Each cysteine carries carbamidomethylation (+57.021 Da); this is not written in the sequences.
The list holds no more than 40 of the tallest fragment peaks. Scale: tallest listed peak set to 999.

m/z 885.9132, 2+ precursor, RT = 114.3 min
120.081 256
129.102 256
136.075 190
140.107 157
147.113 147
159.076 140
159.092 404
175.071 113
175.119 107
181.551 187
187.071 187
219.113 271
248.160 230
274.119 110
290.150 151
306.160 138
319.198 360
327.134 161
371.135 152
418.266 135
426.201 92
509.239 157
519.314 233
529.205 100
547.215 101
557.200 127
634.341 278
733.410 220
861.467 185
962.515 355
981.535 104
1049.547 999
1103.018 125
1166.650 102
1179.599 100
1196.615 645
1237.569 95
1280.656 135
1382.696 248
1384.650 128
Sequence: GEN[+0.9840]SWFSTQVDTVATK [0.98]
Modified residues: deamidation on N3
Molecular formula: C77H115N19O29
Calculated monoisotopic mass: 1769.8108 Da
Precursor mass error: +0.6 ppm
Cleavages seen: 13 of 15
Organism: Homo sapiens
Order not shown by the fragments: G1-E2, N3-S4
Fragment ions:
ion	m/z
imm F	120.081
y1-H2O	129.102
y1	147.113
a2	159.076
imm W	159.092
b2	187.071
y2	248.160
int. SW	274.119
y3	319.198
y4	418.266
y5	519.314
b5-H2O	557.200
y6	634.341
y7	733.410
y8	861.467
y9	962.515
y10	1049.547
y11-NH3	1179.599
y11	1196.615
y12	1382.696

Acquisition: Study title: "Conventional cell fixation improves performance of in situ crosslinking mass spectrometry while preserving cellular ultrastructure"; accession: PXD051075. Organisms in this study: Escherichia coli and Homo sapiens. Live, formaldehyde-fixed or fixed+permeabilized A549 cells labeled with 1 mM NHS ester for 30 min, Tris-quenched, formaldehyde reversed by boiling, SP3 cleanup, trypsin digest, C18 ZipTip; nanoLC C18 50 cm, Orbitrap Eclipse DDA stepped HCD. Sample details: strain: A549; material: cells; treatment: 4% formaldehyde fixation; dose: 1 mM labeling reagent; time: 30 min labeling; medium: Ham's F-12K with 10% FBS. The peptides come from proteins digested with trypsin. MS/MS on Orbitrap Eclipse, fragmentation by HCD.